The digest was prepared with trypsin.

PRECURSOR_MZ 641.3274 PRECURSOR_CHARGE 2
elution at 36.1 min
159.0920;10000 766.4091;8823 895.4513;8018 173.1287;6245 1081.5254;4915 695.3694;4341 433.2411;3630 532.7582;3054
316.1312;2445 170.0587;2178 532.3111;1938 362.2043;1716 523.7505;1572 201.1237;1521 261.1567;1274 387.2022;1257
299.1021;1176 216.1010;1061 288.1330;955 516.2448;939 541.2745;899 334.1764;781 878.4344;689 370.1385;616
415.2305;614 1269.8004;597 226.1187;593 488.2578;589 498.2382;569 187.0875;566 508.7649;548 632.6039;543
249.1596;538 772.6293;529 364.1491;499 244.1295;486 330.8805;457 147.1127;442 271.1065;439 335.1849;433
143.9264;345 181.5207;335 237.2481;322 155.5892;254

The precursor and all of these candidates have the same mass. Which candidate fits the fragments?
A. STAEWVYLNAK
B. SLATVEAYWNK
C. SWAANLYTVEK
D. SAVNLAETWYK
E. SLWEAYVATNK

SLWEAYVATNK, choice E.

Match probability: 0.99
Assigned peaks:
* 147.11 = y1
* 159.09 = imm(W)
* 173.13 = a2
* 201.12 = b2
* 244.13 = y2-NH3
* 261.16 = y2
* 288.13 = internal WE-CO
* 316.13 = internal WE
* 334.18 = internal AYV
* 362.20 = y3
* 364.15 = internal EAY
* 387.20 = b3
* 415.23 = y4-H2O
* 433.24 = y4
* 498.24 = b4-H2O
* 516.24 = b4
* 532.31 = y5
* 532.76 = y9-NH3^2
* 541.27 = y9^2
* 695.37 = y6
* 766.41 = y7
* 878.43 = y8-NH3
* 895.45 = y8
* 1081.53 = y9